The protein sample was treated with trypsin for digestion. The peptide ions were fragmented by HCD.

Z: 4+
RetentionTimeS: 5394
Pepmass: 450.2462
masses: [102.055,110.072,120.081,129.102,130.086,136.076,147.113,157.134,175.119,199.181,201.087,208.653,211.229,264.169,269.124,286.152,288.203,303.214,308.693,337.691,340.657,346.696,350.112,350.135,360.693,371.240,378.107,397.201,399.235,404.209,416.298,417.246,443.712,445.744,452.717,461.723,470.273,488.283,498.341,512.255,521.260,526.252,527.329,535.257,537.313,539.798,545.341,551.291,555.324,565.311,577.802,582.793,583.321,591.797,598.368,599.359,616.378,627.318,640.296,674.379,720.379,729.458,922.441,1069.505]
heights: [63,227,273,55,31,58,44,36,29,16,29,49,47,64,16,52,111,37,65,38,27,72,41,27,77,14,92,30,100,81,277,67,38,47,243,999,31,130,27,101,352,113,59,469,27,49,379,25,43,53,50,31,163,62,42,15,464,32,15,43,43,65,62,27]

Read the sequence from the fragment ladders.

With m/z 450.2462 and charge 4+, the precursor has a neutral mass of 1796.956 Da.

y series read C-terminus first; origin at water plus a proton (19.018):
y1 147.113: +128.095 = K
y2 303.214: +156.101 = R
y3 416.298: +113.084 = L/I
y4 545.341: +129.043 = E
y5 616.378: +71.037 = A
y6 729.458: +113.080 = L/I
What remains between the final y ion and the whole peptide (MH+)? 1068.50 = residues not identified by this step

Beginning at a proton (1.007), read the b ions from the N-terminus:
b2 286.152: +285.145 = possibly E + R, or V + W
b3 399.235: +113.083 = L/I
b5 583.321: +184.086 = possibly P + S
b6 720.379: +137.058 = H
b8 922.441: +202.062 = possibly A + M, or D + S
b9 1069.505: +147.064 = F

Partial sequence: <285.145>L<184.086>H<202.062>FLAELRK. L is written for L/I.

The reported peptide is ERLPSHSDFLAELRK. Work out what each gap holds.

285.145: ER, 285.144 by calculation
184.086: PS, 184.085 by calculation
202.062: SD, 202.059 by calculation
The peptide's calculated mass is 1796.953 Da.

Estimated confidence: 0.99
Peak labels: 102.055 a1, 110.072 Imm-H, 120.081 Imm-F, 129.102 y1-H2O, 130.086 y1-NH3, 147.113 y1, 201.087 internal-AE, 208.653 y3^2, 264.169 y4-H2O^2, 269.124 b2-NH3, 286.152 b2, 303.214 y2, 308.693 y5^2, 350.135 internal-SDF, 360.693 b6^2, 371.240 a3, 399.235 b3, 404.209 b7^2, 416.298 y3, 445.744 precursor-H2O^4, 452.717 b8-H2O^2, 461.723 b8^2, 470.273 internal-AELR, 526.252 b9-H2O^2, 527.329 y4-H2O, 535.257 b9^2, 539.798 y9^2, 545.341 y4, 551.291 b14^3, 555.324 a5, 565.311 b5-H2O, 582.793 b10-H2O^2, 583.321 b5, 591.797 b10^2, 598.368 y5-H2O, 616.378 y5, 627.318 b11^2, 720.379 b6, 729.458 y6, 922.441 b8, 1069.505 b9